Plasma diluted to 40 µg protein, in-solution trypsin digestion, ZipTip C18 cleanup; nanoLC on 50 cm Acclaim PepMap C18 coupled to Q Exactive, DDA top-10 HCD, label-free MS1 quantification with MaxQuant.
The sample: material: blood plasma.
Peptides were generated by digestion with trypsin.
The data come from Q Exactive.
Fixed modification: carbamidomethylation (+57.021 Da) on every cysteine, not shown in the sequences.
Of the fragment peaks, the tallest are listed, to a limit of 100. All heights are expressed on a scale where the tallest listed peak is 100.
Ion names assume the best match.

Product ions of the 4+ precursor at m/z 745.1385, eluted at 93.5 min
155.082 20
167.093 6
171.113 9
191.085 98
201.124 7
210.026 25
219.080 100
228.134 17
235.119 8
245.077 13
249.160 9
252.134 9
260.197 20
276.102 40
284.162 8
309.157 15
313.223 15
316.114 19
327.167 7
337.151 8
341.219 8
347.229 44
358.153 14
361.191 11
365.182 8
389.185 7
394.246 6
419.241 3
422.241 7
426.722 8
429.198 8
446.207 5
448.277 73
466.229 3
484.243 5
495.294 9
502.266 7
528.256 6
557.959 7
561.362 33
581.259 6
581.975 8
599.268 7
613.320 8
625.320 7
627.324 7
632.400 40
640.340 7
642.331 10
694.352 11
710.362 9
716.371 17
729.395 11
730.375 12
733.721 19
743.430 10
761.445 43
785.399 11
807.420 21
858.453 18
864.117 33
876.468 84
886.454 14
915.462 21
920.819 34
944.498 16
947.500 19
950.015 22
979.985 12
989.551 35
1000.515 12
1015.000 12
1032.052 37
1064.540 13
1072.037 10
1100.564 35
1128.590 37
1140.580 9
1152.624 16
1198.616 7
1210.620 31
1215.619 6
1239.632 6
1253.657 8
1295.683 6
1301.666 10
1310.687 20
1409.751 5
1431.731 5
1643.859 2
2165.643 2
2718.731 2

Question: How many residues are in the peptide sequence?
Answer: 27 residues in total.

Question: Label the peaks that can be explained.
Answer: [(260.197, "y2+ +IK"), (347.229, "y3+ +S"), (448.277, "y4+ +T"), (561.362, "y5+ +I"), (632.400, "y6+ +A"), (761.445, "y7+ +E"), (876.468, "y8+ +D"), (989.551, "y9+ +L"), (1152.624, "y10+ +Y"), (1253.657, "y11+ +T"), (1310.687, "y12+ +G"), (1409.751, "y13+ +V"), (1643.859, "y15+ +PH"), (950.015, "y17++ +VR"), (733.721, "y19+++ +HY"), (1128.590, "y20++ +G"), (219.080, "b2+ +M(+15.99)A"), (276.102, "b3+ +G"), (389.185, "b4+ +L"), (446.207, "b5+ +G"), (1431.731, "b13+"), (716.371, "b13++"), (743.430, "y7-H2O+"), (858.453, "y8-H2O+"), (155.082, "b2-CH4SO+"), (495.294, "b6-CH4SO+"), (191.085, "a2+"), (361.191, "a4+"), (171.113, "int(GL)"), (201.124, "int(SI)"), (228.134, "int(GLG)"), (235.119, "int(PH)"), (245.077, "int(DE)"), (316.114, "int(DEA)"), (341.219, "int(GLGL)"), (358.153, "int(YGH)"), (419.241, "int(YVR)"), (429.198, "int(LDEA)")]

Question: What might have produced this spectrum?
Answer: M(+15.99)AGLGLYGHYVRPHVGTYLDEAITSIK
Confidence in the match: very strong

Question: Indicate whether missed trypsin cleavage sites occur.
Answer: Zero missed sites.

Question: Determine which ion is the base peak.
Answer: The ion at m/z 219.080 is b2+, corresponding to the first 2 residues (MA), charge 1+.

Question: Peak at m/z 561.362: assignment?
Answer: Ion y5+ is the peak at m/z 561.362: the last 5 residues (ITSIK), charge 1+.